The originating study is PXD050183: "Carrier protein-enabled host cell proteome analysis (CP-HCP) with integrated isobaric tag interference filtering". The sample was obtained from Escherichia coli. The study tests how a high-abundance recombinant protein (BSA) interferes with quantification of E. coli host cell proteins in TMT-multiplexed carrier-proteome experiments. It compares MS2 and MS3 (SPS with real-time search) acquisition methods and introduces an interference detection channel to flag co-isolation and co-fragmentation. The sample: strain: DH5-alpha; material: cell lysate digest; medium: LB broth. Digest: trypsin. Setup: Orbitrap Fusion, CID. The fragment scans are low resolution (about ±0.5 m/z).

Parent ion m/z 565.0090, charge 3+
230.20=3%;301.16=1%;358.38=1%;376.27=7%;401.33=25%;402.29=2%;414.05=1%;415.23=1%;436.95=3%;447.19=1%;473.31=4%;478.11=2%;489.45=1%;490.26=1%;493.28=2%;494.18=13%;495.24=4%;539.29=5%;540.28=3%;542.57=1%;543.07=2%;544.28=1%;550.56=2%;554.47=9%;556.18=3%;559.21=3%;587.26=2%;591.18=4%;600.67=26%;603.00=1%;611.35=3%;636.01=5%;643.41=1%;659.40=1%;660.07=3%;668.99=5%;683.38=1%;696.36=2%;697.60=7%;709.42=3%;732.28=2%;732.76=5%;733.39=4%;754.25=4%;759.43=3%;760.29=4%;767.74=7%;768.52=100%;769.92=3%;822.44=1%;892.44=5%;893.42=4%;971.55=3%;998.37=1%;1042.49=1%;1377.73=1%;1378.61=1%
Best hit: [TMT6plex]-VK[TMT6plex]DAIVDAFTR
Estimated confidence: firm
Other contenders: nothing close
Modified residues: a TMT 6/10/11-plex tag on the N-terminus and a TMT 6/10/11-plex tag on K2 | Theoretical neutral mass: 1691.9976 Da | Precursor mass error: +4.5 ppm | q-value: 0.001 | Protein: Ribosomal RNA large subunit methyltransferase K/L (rlmL, Q8XDB2) | Location: 112-122 | Organism: Escherichia coli | Order not shown by the fragments: V1-D3, I5-D7
Peak identities: 494.18 y4, 892.44 y8, 401.33 b3^2+, 436.95 b4^2+, 600.67 b7^2+, 636.01 b8^2+, 709.42 b9^2+, 760.29 b10^2+, 559.21 prec-H2O^3+, 495.24 y4 M+1